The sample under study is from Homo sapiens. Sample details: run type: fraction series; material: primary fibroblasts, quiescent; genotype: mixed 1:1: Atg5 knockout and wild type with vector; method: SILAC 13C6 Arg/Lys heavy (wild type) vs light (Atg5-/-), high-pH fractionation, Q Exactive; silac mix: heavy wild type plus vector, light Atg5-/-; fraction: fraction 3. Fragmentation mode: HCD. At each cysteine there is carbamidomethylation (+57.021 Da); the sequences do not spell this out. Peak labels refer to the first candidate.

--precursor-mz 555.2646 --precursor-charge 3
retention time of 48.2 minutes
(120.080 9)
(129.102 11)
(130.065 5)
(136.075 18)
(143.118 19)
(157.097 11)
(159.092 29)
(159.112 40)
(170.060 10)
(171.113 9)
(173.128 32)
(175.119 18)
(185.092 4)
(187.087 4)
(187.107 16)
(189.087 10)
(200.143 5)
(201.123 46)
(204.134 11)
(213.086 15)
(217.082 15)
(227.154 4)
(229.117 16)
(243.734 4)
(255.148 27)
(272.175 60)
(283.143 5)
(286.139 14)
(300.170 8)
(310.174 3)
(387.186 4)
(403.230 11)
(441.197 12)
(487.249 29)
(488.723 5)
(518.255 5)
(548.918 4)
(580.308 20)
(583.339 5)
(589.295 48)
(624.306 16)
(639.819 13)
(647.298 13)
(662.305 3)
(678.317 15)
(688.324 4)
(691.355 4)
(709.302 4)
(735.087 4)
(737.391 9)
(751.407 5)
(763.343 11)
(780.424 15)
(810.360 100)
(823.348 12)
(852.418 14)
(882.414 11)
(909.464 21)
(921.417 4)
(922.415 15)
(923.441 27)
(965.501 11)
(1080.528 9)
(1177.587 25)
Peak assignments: y2 +GK (204.134), y5 +GPE (487.249), y6 +H (624.306), y7 +I (737.391), y8 +D (852.418), y9 +I (965.501), y10 +D (1080.528), y11 +P (1177.587), y11^2+ (589.295), y12^2+ +T (639.819), y1-H2O (129.102), y2-NH3 (187.107), y13-H2O^2+ (688.324), internal PDID (441.197)
Proposed peptide: [+42.0106]-DIDTPDIDIHGPEGK [high]
Modifications: acetylation on the N-terminus
Elemental formula: C71H110N18O28
Mass error: -1.0 ppm
Residues the ladder does not order: D1-D3, G11-E13, G14-K15